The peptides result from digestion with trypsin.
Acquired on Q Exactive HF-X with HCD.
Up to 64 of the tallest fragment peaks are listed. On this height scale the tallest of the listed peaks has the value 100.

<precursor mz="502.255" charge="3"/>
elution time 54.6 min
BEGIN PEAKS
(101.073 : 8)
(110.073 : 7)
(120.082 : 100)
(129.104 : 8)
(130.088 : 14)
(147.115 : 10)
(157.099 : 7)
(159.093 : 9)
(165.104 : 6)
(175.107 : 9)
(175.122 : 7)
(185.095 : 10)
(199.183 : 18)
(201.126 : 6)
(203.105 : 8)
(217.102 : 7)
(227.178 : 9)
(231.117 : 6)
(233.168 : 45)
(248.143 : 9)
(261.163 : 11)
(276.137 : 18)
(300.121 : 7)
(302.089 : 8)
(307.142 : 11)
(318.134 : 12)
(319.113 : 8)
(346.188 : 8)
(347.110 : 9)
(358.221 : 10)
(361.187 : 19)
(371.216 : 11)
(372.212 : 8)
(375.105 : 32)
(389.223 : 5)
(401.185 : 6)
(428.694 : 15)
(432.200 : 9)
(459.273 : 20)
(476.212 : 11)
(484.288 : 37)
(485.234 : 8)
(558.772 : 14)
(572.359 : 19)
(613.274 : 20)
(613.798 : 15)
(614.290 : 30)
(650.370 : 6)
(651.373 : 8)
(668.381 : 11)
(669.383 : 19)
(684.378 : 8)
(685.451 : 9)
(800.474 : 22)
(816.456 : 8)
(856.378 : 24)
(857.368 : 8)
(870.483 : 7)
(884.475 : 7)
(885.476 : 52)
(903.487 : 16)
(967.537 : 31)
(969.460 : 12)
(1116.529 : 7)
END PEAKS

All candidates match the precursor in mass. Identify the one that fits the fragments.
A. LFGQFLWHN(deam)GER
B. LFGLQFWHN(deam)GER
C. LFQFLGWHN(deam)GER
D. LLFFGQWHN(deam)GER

C, sequence LFQFLGWHN(deam)GER.

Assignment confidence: 99%
Matched peaks: 120.082 is F immonium, 233.168 is a2, 614.290 is y10-NH3²⁺, 856.378 is y7, 613.274 is y5, 361.187 is y3, 428.694 is y7²⁺, 613.798 is y10-H2O²⁺, 558.772 is y9²⁺, 969.460 is y8, 371.216 is b3-H2O, 307.142 is y5²⁺, 476.212 is y4, 261.163 is b2, 159.093 is W immonium, 101.073 is Q immonium, 485.234 is y8²⁺, 175.122 is y1, 1116.529 is y9, 110.073 is H immonium, 389.223 is b3